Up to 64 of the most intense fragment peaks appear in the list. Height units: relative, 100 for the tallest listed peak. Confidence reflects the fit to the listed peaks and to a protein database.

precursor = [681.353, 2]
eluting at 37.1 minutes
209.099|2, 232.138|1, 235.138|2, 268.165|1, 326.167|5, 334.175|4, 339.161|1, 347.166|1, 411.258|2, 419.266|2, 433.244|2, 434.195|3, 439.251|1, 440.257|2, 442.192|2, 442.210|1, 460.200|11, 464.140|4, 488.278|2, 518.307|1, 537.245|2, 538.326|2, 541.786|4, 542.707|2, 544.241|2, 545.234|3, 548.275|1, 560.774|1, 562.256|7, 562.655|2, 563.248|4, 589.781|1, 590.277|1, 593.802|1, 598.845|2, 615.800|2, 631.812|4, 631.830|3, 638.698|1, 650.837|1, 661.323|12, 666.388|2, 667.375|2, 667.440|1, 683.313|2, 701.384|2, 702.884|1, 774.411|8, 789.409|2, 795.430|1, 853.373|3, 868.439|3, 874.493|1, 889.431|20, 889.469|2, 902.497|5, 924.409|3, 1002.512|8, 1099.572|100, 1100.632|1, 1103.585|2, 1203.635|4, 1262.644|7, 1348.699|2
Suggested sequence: VYPIDLVQSDGR
P(correct): 99%
Modified residues: none; Calculated mass: 1360.6987 Da; Explained intensity: 65%; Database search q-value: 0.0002; Protein: DUF2849 domain-containing protein (CCNA_01176, A0A0H3C8U1); Species: Caulobacter vibrioides; Termini: one end was not made by the enzyme
Marked peaks: 1099.572 [y10], 889.431 [y8], 661.323 [y6], 1002.512 [y9], 774.411 [y7], 562.256 [y5], 1262.644 [y11], 326.167 [internal PID], 541.786 [y10-17^2], 631.830 [y11^2], 434.195 [y4], 545.234 [y5-17], 701.384 [b6], 544.241 [y5-18], 439.251 [internal PIDL], 232.138 [y2], 347.166 [y3]

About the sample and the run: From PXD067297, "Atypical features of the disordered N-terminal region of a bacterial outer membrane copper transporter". The sample is from Caulobacter vibrioides NA1000. Recorded for this sample: strain: NA1000; medium: PYE. The protein sample was treated with trypsin for digestion. Instrument | timsTOF Pro.